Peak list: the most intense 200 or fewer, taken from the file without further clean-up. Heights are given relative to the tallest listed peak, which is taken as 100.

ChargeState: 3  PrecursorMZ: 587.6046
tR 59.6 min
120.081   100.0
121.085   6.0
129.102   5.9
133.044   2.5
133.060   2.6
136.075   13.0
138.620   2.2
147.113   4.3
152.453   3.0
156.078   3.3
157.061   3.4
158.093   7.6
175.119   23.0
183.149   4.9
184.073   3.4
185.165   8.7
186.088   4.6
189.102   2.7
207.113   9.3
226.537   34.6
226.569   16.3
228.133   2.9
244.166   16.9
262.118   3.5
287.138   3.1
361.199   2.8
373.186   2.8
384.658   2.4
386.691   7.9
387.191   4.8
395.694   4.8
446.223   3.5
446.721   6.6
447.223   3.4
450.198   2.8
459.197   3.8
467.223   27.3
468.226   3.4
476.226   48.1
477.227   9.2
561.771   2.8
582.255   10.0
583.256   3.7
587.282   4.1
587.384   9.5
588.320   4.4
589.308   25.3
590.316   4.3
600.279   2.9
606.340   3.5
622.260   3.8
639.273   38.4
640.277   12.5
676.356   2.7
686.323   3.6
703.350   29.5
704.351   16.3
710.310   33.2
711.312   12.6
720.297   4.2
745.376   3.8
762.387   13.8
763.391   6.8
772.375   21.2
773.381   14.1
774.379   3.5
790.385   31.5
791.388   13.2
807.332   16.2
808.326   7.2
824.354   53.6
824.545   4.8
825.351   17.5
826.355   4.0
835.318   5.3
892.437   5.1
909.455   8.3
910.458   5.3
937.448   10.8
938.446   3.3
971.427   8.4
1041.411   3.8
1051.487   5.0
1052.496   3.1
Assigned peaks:
* 175.119 = y1+
* 467.223 = y3+
* 582.255 = y4+
* 639.273 = y5+
* 710.310 = y6+
* 824.354 = y7+
* 971.427 = y8+
* 361.199 = b3+
* 476.226 = b4+
* 589.308 = b5+
* 703.350 = b6+
* 790.385 = b7+
* 395.694 = b7++
* 937.448 = b8+
* 1051.487 = b9+
* 561.771 = b10++
* 158.093 = y1-NH3+
* 287.138 = y2-NH3+
* 450.198 = y3-NH3+
* 807.332 = y7-NH3+
* 1041.411 = y9-NH3+
* 459.197 = b4-NH3+
* 686.323 = b6-NH3+
* 772.375 = b7-H2O+
* 386.691 = b7-H2O++
* 762.387 = a7+
* 909.455 = a8+
* 186.088 = internal-NA
* 228.133 = internal-LN
* 262.118 = internal-FN
* 120.081 = imm. F
* 136.075 = imm. Y
* 121.085 = imm. F 13C
* 387.191 = b7-H2O++ 13C
* 468.226 = y3+ 13C
* 477.227 = b4+ 13C
* 583.256 = y4+ 13C
* 590.316 = b5+ 13C
* 640.277 = y5+ 13C
* 704.351 = b6+ 13C
* 711.312 = y6+ 13C
* 763.391 = a7+ 13C
* 773.381 = b7-H2O+ 13C
* 774.379 = b7-H2O+ 13C2
* 791.388 = b7+ 13C
* 825.351 = y7+ 13C
* 826.355 = y7+ 13C2
* 910.458 = a8+ 13C
* 938.446 = b8+ 13C
* 1052.496 = b9+ 13C
Top candidate: RGFDLNSFNAGDYER
Confidence in the match: confident, 99%
Other candidates: none
Chemical formula: C76H109N23O26
Explained intensity: 78%

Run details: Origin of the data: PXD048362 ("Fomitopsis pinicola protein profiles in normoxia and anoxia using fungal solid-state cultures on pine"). The biological material was derived from Fomitopsis pinicola. Enzymatic digestion was performed using trypsin. For these measurements the instrument was Orbitrap Exploris 480.